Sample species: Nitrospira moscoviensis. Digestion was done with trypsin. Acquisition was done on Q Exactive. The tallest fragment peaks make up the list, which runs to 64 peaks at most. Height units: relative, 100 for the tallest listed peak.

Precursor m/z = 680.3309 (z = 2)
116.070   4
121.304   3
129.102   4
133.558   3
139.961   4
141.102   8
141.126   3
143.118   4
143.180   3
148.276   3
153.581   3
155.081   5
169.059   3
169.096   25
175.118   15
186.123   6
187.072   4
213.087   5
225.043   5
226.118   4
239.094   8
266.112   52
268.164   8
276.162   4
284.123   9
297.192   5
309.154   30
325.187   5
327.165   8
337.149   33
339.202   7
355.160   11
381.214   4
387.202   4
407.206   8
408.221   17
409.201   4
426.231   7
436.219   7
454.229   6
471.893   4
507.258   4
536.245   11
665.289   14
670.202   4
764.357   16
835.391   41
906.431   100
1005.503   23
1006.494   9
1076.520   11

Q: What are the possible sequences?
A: EGPAVAAVEEMTR (prob. 0.99)

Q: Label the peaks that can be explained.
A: 906.431 is y8, 266.112 is b3-H2O, 835.391 is y7, 337.149 is b4-H2O, 169.096 is PA internal, 1005.503 is y9, 764.357 is y6, 175.118 is y1, 665.289 is y5, 536.245 is y4, 1076.520 is y10, 355.160 is b4, 284.123 is b3, 141.102 is PA-CO internal, 268.164 is PAV internal, 407.206 is y3, 327.165 is a4, 339.202 is PAVA internal, 436.219 is b5-H2O, 426.231 is a5, 454.229 is b5, 325.187 is GPAV internal, 155.081 is GP internal, 226.118 is GPA internal, 187.072 is b2, 507.258 is b6-H2O, 276.162 is y2, 409.201 is y7-H2O^2, 169.059 is b2-H2O